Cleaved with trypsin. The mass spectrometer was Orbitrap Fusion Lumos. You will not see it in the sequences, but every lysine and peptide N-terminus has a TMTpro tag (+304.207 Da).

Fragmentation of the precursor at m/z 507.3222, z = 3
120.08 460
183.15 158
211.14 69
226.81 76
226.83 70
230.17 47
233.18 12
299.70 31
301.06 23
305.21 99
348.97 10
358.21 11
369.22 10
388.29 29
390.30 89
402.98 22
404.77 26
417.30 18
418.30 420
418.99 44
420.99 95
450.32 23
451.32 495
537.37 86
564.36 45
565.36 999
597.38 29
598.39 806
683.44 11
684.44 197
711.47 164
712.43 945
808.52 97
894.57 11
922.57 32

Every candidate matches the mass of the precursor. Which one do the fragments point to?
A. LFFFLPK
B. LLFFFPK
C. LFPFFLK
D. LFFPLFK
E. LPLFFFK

The answer is D. Matched b and y ion counts: 6 for A, 2 for B, 4 for C, 10 for D and 5 for E.

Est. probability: 99%
Peak labels:
mz,ion
120.08,imm(F)
183.15,internal PL-CO
211.14,internal PL
299.70,y2++
305.21,intact tag
358.21,internal FPL
390.30,a1
404.77,y4++
418.30,b1
451.32,y1
537.37,a2
565.36,b2
598.39,y2
684.44,a3
711.47,y3
712.43,b3
808.52,y4
894.57,a5
922.57,b5